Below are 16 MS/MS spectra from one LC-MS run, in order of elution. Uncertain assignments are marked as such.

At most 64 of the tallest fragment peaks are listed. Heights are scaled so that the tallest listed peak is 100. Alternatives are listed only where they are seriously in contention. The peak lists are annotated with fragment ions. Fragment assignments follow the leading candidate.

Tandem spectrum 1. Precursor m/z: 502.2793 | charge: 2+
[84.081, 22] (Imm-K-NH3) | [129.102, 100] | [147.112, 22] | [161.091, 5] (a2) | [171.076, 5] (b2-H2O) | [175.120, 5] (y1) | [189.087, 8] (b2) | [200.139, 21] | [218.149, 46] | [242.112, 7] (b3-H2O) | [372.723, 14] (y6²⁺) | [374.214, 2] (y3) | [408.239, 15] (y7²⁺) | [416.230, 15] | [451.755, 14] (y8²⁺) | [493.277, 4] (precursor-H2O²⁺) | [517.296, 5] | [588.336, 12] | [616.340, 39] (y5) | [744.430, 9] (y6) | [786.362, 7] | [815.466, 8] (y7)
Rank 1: TSAKLEQAR
Assignment confidence: 95%
Close rivals: -
Mods: none
Formula: C41H74N14O15
Share of listed intensity explained: 41%
Organism: Pseudomonas putida

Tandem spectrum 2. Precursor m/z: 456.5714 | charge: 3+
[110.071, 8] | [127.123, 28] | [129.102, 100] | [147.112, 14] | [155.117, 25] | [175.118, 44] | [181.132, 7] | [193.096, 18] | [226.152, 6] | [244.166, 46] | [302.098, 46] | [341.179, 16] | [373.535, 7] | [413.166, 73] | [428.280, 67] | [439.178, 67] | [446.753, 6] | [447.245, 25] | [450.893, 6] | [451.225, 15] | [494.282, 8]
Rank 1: none found

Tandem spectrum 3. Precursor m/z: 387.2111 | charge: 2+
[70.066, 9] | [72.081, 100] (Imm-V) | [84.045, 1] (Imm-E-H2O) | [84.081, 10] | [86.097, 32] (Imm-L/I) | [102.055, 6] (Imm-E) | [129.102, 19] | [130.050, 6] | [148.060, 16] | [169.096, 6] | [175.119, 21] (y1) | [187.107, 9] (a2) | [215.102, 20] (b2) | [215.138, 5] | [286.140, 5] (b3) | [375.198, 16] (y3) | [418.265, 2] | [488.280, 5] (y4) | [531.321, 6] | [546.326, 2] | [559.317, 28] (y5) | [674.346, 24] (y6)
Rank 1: VDAIAER
Assignment confidence: 75%
Close rivals: -

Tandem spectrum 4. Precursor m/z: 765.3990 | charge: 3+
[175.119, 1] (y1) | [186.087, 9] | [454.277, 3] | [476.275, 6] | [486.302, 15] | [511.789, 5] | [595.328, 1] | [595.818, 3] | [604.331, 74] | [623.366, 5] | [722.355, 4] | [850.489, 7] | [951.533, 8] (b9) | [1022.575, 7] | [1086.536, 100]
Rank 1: VPLVVNVDDAGQPYFATYAVR
Assignment confidence: 20%
Close rivals: SRDSRYLESVLHHDIPLTR (10%)

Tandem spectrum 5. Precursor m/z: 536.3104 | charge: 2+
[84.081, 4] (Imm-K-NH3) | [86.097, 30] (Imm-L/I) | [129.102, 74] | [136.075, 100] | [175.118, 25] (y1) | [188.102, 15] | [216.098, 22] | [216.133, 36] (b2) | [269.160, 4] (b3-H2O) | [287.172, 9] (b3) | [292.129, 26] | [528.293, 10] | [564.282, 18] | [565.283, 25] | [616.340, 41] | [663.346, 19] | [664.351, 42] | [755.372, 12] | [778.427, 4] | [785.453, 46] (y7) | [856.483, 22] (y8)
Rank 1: SKAPSLAELR
Assignment confidence: 80%
Close rivals: -

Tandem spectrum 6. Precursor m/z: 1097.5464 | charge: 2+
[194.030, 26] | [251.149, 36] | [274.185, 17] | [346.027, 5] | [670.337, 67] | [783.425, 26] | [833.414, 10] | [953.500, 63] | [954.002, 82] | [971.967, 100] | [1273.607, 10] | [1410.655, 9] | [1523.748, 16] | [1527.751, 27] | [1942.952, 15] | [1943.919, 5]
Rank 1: no peptide assigned

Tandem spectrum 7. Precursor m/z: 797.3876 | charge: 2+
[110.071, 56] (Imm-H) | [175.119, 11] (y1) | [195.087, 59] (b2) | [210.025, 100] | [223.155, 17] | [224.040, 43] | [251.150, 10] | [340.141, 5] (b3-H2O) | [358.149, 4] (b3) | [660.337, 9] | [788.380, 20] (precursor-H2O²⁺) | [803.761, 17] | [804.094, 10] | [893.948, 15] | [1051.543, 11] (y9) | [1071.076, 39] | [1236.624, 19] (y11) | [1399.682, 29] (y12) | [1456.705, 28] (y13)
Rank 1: HGYGQSAEAIEYIR
Assignment confidence: 90%
Close rivals: -
Mods: none
Formula: C70H104N20O23
Share of listed intensity explained: 48%
Organism: Pseudomonas putida

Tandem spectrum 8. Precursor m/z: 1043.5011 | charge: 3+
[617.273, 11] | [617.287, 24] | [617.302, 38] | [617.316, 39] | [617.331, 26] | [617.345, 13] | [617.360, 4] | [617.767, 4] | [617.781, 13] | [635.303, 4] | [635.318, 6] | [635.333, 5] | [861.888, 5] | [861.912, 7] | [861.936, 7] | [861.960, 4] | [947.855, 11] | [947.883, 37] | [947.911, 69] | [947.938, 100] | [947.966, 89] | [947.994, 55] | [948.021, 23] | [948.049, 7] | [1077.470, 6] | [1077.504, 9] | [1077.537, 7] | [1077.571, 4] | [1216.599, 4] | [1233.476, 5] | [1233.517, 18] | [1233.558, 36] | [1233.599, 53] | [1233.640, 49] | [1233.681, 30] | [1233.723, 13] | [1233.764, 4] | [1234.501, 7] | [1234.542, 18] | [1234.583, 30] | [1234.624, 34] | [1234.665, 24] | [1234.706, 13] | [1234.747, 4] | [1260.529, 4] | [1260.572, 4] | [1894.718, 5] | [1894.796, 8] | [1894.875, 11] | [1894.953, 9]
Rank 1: unknown

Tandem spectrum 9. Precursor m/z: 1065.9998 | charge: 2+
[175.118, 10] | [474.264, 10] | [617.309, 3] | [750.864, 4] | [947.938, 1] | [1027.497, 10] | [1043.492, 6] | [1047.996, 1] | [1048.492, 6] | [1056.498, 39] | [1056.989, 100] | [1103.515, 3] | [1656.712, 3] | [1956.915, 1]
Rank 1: unidentified

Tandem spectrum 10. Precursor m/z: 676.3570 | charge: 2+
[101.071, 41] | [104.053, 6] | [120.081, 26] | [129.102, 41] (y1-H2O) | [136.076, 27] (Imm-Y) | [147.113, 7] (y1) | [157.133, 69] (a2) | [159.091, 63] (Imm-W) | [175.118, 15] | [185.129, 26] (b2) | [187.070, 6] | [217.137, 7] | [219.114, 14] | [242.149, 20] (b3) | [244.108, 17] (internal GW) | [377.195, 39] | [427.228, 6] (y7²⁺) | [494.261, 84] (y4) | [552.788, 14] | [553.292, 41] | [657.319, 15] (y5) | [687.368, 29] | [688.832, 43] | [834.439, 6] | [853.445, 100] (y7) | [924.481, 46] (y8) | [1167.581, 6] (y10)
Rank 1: ALGWAPVYPSYK
Assignment confidence: 98%
Close rivals: -
Mods: none
Formula: C67H94N14O16
Share of listed intensity explained: 65%
Organism: Pseudomonas putida

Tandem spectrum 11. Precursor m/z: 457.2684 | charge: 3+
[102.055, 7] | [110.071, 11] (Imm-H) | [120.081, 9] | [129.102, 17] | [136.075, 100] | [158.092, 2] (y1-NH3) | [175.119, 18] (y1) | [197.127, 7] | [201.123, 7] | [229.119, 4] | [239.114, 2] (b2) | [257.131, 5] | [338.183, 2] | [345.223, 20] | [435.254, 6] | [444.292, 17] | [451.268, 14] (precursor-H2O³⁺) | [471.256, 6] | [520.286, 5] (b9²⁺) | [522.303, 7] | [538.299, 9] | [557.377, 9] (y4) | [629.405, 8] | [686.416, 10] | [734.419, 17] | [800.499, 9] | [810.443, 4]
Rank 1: THAKMMLILRR
Assignment confidence: 65%
Close rivals: -

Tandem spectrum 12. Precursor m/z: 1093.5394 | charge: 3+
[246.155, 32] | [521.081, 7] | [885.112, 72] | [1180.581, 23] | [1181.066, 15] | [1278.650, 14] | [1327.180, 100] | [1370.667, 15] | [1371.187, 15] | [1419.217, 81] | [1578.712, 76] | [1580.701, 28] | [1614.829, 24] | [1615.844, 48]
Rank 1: no reliable match

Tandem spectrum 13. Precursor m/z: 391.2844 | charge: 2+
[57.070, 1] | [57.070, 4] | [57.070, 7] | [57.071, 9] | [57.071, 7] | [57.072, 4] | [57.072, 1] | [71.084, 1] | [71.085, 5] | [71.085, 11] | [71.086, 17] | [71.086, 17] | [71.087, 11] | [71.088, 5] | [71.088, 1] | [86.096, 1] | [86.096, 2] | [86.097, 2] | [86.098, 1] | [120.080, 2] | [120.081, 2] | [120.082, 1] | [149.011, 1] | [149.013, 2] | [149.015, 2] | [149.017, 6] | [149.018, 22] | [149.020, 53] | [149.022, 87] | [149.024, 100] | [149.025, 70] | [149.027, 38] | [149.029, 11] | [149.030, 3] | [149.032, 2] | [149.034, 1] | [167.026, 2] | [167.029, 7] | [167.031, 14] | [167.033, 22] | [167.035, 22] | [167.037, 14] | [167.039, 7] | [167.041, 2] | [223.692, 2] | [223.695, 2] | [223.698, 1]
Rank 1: unassigned

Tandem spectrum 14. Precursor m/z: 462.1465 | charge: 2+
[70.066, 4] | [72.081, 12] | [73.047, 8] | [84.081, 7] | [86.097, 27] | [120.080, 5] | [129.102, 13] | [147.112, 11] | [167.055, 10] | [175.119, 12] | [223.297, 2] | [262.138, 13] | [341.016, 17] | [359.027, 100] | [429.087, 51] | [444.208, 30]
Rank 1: no reliable match

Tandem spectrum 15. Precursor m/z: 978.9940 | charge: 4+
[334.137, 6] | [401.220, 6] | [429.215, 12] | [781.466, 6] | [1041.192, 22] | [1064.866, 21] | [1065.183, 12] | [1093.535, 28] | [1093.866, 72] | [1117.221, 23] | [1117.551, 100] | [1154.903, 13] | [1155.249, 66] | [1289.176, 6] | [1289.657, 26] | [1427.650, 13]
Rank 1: unknown

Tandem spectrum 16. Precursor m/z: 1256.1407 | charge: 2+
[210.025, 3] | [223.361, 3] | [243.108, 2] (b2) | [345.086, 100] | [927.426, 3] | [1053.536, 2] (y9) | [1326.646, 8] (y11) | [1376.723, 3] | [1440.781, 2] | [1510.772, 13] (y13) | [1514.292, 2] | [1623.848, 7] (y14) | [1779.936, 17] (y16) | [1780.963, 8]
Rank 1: NQDGAFVGVIAIC[Carbamidomethyl]IETGETLYIK
Assignment confidence: 90%
Close rivals: -
Mods: carbamidomethylation on C13
Formula: C112H179N27O36S
Share of listed intensity explained: 29%
Organism: Pseudomonas putida

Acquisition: Sample organism: Pseudomonas putida KT2440. Protease used: trypsin. Instrument | LTQ Orbitrap XL.